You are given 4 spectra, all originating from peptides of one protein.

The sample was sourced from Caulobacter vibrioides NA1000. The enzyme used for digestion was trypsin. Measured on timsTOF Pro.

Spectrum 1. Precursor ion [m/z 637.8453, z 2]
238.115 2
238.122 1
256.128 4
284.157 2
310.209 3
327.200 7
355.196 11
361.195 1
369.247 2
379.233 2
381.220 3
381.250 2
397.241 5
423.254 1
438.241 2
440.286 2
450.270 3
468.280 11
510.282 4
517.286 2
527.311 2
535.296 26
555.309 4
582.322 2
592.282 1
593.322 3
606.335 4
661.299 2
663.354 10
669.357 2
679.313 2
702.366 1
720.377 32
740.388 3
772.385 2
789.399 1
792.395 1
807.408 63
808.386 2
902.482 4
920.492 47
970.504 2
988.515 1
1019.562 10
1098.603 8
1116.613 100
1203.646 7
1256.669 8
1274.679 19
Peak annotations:
381.220 → y3
438.241 → y4
535.296 → y5
606.335 → y6
663.354 → y7
720.377 → y8
807.408 → y9
920.492 → y10
1019.562 → y11
510.282 → y11 2+
1116.613 → y12
1203.646 → y13
256.128 → b3
355.196 → b4
468.280 → b5
555.309 → b6
669.357 → b8
740.388 → b9
789.399 → y9-H2O
902.482 → y10-H2O
1098.603 → y12-H2O
593.322 → y13-H2O 2+
450.270 → b5-H2O
327.200 → a4
440.286 → a5
1274.679 → parent
284.157 → internal-SPV
310.209 → internal-PVL
397.241 → internal-SPVL
First choice: ASPVLSGGAPGPHK - 0.99

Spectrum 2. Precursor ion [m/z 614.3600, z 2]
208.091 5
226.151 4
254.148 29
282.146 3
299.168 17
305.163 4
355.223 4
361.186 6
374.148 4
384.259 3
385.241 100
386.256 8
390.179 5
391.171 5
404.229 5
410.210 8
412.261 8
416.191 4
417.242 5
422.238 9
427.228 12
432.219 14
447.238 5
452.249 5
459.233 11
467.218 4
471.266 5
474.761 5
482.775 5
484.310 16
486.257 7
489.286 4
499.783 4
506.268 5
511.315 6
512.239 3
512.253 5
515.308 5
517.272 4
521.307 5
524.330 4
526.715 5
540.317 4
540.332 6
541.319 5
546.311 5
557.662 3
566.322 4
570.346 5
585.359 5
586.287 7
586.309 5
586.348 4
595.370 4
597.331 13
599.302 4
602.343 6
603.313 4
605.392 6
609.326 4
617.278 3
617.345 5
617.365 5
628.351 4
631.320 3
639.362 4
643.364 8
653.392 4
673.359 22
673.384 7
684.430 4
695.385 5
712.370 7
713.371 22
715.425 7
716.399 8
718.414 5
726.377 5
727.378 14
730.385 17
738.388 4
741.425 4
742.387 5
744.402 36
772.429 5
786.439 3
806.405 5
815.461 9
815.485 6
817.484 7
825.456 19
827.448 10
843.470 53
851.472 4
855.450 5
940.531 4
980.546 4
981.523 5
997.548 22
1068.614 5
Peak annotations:
385.241 → y4
484.310 → y5
299.168 → b3
412.261 → b4
540.317 → b6
597.331 → b7
744.402 → b8
843.470 → b9
940.531 → b10
997.548 → b11
282.146 → b3-NH3
452.249 → b5-NH3
727.378 → b8-NH3
825.456 → b9-H2O
384.259 → a4
254.148 → internal-VPG
First choice: IQGIGAGFVPGVL - 0.99

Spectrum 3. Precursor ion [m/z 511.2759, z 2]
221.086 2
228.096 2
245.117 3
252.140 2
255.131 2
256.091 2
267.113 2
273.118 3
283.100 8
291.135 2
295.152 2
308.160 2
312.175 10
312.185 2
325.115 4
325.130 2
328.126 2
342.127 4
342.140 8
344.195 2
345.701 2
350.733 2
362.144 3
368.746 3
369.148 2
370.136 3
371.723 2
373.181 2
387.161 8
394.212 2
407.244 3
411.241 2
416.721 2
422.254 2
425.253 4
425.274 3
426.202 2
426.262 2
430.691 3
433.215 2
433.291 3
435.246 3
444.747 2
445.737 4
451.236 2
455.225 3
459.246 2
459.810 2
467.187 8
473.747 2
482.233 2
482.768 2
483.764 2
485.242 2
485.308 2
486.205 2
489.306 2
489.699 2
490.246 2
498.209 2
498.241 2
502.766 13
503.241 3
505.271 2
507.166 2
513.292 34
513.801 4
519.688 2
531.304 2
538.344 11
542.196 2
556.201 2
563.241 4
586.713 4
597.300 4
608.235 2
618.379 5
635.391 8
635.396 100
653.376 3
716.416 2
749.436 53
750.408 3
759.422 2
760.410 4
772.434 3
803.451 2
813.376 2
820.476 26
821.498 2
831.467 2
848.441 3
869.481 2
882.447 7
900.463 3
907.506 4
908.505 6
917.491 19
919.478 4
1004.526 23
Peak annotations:
312.175 → y2
538.344 → y4
635.396 → y5
749.436 → y6
820.476 → y7
907.506 → y8
273.118 → b3
387.161 → b4
597.300 → b6
295.152 → y2-NH3
803.451 → y7-NH3
256.091 → b3-NH3
369.148 → b4-H2O
370.136 → b4-NH3
467.187 → b5-NH3
502.766 → parent-NH3 2+
First choice: NSANPLIHR - 0.99

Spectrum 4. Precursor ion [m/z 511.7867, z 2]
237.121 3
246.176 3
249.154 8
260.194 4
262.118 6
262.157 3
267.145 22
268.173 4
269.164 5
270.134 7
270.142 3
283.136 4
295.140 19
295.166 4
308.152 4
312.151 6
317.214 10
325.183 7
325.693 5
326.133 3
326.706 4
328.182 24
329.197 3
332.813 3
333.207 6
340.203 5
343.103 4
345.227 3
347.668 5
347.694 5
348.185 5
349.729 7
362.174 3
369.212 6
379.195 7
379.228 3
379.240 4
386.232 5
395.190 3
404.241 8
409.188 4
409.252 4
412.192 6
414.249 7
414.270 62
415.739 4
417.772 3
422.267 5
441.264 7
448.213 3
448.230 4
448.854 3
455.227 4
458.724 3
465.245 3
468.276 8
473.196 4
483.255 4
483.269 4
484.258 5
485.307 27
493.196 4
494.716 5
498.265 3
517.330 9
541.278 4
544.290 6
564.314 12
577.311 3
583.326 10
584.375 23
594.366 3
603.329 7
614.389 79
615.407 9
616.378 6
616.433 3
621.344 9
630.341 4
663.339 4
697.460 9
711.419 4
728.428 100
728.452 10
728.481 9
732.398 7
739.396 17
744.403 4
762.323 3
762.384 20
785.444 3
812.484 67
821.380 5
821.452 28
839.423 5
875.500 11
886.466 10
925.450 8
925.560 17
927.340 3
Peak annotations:
246.176 → y2
333.207 → y3
404.241 → y4
517.330 → y5
614.389 → y6
728.428 → y7
875.500 → y8
295.140 → b2
409.188 → b3
386.232 → y4-H2O
267.145 → a2
325.183 → internal-NPI
369.212 → internal-PIAS
468.276 → internal-PIASV
First choice: FFNPIASVK - 0.99

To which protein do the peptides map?
cysteine synthase (CCNA_03740, A0A0H3CE62).

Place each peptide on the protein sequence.
FFNPIASVK (56-64), NSANPLIHR (167-175), ASPVLSGGAPGPHK (226-239), IQGIGAGFVPGVL (240-252).

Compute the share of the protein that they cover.
Sequence coverage: 45/328 residues, 14%.